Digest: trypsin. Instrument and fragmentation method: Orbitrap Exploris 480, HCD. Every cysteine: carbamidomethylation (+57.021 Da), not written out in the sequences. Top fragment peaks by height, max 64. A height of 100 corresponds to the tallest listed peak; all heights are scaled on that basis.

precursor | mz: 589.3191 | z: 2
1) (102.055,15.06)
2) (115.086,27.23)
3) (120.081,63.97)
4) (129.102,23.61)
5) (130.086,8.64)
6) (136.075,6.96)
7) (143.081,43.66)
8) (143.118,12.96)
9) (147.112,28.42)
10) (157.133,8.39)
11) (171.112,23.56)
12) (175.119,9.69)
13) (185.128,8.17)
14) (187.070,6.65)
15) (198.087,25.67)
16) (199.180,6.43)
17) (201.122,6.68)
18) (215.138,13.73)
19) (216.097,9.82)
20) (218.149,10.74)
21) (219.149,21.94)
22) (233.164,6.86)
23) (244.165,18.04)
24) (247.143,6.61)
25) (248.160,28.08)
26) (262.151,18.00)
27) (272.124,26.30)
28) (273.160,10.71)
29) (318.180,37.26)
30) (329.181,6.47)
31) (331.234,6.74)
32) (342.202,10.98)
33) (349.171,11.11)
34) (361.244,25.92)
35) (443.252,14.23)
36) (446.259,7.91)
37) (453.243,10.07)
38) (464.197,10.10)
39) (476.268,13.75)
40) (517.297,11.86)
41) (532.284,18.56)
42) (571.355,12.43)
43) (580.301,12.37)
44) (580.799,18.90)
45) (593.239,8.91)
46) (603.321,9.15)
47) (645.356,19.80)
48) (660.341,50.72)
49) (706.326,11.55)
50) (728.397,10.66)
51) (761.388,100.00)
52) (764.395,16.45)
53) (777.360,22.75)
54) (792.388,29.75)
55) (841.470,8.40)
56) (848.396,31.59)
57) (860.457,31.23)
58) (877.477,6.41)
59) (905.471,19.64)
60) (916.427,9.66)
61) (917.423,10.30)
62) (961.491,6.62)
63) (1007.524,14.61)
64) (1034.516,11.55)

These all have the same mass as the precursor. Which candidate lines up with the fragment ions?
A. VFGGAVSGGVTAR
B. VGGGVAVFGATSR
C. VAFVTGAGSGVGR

The answer is C, VAFVTGAGSGVGR. Totals of matched b and y ions: 2 for A, 2 for B and 9 for C.

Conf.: 99%
Explained peaks: 120.081 is immonium F, 143.118 is a2, 171.112 is b2, 175.119 is y1, 198.087 is internal AGS-18, 216.097 is internal AGS, 318.180 is b3, 329.181 is internal VTGA, 532.284 is y6, 603.321 is y7, 660.341 is y8, 761.388 is y9, 860.457 is y10, 1007.524 is y11
Another precursor seems to contribute: AAELM[Oxidation]QADLAK, charge 2, m/z 588.80; its peaks: 143.081 is b2, 147.112 is y1, 218.149 is y2, 272.124 is b3, 331.234 is y3, 446.259 is y4, 517.297 is y5, 645.356 is y6, 792.388 is y7, 905.471 is y8, 1034.516 is y9